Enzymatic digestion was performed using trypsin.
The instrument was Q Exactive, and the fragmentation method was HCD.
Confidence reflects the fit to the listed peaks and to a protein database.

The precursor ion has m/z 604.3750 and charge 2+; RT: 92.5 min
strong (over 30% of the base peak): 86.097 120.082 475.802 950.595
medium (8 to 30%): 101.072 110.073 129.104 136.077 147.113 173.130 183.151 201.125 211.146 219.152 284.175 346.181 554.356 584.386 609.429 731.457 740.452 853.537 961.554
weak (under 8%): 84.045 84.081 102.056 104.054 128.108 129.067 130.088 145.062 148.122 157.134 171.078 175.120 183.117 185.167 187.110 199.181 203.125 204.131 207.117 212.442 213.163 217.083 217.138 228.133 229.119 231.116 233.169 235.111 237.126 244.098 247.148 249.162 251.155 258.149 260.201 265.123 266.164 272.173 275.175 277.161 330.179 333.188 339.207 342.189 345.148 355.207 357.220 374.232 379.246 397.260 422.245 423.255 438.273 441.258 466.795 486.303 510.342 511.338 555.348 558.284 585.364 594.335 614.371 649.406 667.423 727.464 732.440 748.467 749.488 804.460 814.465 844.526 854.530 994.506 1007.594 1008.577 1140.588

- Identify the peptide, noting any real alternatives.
  SGLPLMVIIHK, secure, 99%

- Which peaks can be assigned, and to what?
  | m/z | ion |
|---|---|
| 86.097 | L/I immonium |
| 475.802 | y8++ |
| 950.595 | y8 |
| 740.452 | y6 |
| 284.175 | y2 |
| 147.113 | y1 |
| 853.537 | y7 |
| 129.104 | y1-H2O |
| 110.073 | H immonium |
| 84.081 | K-NH3 immonium |
| 258.149 | b3 |
| 510.342 | y4 |
| 266.164 | y2-H2O |
| 441.258 | int(PLMV) |
| 397.260 | y3 |
| 342.189 | int(PLM) |
| 145.062 | b2 |
| 130.088 | y1-NH3 |
| 104.054 | M immonium |
| 355.207 | b4 |
| 379.246 | y3-H2O |

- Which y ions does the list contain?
  y1, y2, y3, y4, y6, y7 and y8.

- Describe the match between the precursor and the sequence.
  The calculated m/z is 604.3652, so the error is +16.2 ppm.

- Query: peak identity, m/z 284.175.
  It is y2 at m/z 284.175: the last 2 residues (HK), charge 1+.